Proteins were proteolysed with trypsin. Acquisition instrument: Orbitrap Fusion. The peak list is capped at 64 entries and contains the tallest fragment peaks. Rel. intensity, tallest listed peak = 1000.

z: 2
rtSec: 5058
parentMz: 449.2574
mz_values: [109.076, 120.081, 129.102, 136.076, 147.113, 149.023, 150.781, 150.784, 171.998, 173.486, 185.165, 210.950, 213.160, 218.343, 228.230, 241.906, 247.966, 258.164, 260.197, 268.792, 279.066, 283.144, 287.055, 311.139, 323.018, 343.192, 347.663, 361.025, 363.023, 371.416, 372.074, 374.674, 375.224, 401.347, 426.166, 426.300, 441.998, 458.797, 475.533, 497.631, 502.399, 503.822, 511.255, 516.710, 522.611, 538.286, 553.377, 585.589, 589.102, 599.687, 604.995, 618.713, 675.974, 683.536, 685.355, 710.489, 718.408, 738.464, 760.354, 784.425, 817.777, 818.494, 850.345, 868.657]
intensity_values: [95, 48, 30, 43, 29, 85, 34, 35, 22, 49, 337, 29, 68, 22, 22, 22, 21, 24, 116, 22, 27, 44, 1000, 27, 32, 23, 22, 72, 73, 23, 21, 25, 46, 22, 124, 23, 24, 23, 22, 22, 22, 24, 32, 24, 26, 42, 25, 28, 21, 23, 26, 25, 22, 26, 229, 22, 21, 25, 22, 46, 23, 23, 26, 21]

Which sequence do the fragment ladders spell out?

The precursor at m/z 449.2574, charge 2+, has a neutral mass of 896.500 Da.

Start at 19.018 (water plus a proton) and follow the y series from the C-terminus:
y1 147.113: +128.095 = K
y2 260.197: +113.084 = L/I
y3 375.224: +115.027 = D
y4 538.286: +163.062 = Y
y5 685.355: +147.069 = F
y6 784.425: +99.070 = V
Interval from the last y ion to the full peptide (MH+): 113.08 = L/I

So the match is LVFYDLK, and its mass works out to 896.501 Da. Note that the steps do not separate L from I.

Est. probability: 99%
Assignments: 185.165 -> a2; 685.355 -> y5; 426.166 -> internal FYD; 260.197 -> y2; 213.160 -> b2; 120.081 -> F immonium; 784.425 -> y6; 375.224 -> y3; 136.076 -> Y immonium; 538.286 -> y4; 129.102 -> y1-H2O; 147.113 -> y1